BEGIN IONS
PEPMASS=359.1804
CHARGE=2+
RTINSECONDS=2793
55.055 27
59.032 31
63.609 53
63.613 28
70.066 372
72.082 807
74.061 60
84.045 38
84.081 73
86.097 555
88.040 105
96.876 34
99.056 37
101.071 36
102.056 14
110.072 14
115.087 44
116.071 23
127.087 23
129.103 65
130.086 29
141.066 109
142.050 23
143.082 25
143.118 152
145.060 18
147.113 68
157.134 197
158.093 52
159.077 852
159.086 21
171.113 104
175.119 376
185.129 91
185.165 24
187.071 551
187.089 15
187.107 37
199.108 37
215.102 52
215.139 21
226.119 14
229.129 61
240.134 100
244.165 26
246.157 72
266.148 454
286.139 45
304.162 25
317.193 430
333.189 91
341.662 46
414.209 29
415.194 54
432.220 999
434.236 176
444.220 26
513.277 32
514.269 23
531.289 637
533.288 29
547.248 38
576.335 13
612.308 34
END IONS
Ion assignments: y1 = 175.119, y2 = 246.157, y3 = 317.193, y4 = 432.220, y5 = 531.289, y5++ = 266.148, b2 = 187.071, b3 = 286.139, y1-NH3 = 158.093, y2-NH3 = 229.129, y4-H2O = 414.209, y4-NH3 = 415.194, y5-H2O = 513.277, a1 = 88.040, a2 = 159.077, int(AA-CO) = 115.087, int(AA) = 143.082, int(AV-CO) = 143.118, int(AV) = 171.113, int(VD-CO) = 187.107, int(VD) = 215.102, imm(V) = 72.082
Suggested sequence: DAVDAAR - 0.99
Elemental formula: C28H48N10O12; Calculated mass: 716.3453 Da; Intensity explained: 68%; Bond coverage: 5 of 6; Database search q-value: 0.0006

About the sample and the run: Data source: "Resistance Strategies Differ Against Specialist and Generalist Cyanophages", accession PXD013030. Experimental condition: organism: Synechococcus; treatment: cyanophage infection. Protease: trypsin. Run on Q Exactive, fragmented with HCD.